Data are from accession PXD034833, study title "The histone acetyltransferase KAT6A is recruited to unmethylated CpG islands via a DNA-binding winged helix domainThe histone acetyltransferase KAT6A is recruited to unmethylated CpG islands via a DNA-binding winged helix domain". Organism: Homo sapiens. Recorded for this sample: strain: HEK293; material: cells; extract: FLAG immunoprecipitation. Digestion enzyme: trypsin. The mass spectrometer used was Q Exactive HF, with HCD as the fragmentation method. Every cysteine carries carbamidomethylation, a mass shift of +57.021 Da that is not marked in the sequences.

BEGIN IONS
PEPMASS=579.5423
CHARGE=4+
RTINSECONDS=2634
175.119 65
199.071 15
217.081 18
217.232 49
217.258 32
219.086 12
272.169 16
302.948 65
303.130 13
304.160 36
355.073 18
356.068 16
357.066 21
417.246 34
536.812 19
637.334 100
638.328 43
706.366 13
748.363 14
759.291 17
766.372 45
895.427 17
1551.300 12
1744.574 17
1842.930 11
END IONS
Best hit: RKITLSSQSASSSSEEGYLER (90%)
Mods: none
Formula: C95H159N29O38
Monoisotopic mass: 2314.1401 Da
Precursor error: +0.0 ppm
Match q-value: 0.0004
Peak annotations: 175.119 [y1], 199.071 [internal SE-H2O], 217.081 [internal SE], 303.130 [internal SSQ], 304.160 [y2], 417.246 [y3], 536.812 [b10^2+], 637.334 [y5], 748.363 [y6-H2O], 766.372 [y6], 895.427 [y7]